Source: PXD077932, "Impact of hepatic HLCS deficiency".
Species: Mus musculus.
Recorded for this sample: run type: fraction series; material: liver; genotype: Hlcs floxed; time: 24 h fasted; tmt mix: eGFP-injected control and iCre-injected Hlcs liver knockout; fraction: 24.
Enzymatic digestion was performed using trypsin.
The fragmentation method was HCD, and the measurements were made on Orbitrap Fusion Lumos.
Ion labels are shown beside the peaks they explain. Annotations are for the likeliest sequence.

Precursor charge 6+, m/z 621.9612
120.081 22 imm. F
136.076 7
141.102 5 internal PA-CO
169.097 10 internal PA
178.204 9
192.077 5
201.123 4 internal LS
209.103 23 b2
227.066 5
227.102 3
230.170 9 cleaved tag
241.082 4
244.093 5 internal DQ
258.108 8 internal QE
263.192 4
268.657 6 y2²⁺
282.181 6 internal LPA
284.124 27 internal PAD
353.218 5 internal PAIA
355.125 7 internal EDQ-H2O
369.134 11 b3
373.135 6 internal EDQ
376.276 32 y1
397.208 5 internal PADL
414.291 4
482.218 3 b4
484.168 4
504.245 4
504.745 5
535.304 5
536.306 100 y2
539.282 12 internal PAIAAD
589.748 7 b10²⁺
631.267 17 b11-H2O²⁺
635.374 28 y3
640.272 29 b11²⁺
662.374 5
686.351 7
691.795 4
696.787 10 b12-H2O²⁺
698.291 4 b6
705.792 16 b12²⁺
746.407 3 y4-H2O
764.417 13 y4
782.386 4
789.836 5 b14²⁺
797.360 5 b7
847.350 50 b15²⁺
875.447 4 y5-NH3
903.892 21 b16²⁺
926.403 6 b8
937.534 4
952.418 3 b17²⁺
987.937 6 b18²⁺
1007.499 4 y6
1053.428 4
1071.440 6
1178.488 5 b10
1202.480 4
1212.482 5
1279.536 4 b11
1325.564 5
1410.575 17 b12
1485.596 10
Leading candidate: AHC(+57.02)LSEVEHDTMPADLPAIAADFVEDQEVC(+57.02)K(+229.16) - secure, 99%
PTMs: carbamidomethylation on C3, carbamidomethylation on C30 and a TMT 6/10/11-plex tag on K31 | Elemental formula: C156[13C]4H249N40[15N]O55S3 | Mass error: +0.6 ppm | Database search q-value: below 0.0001 | From protein: Albumin (Alb, P07724) | Location: 311-341 | Taxon: Mus musculus | Residues whose order the peaks leave open: A1-H2, S5-E6, H9-D10, P13-A14, I19-E25, D26-Q27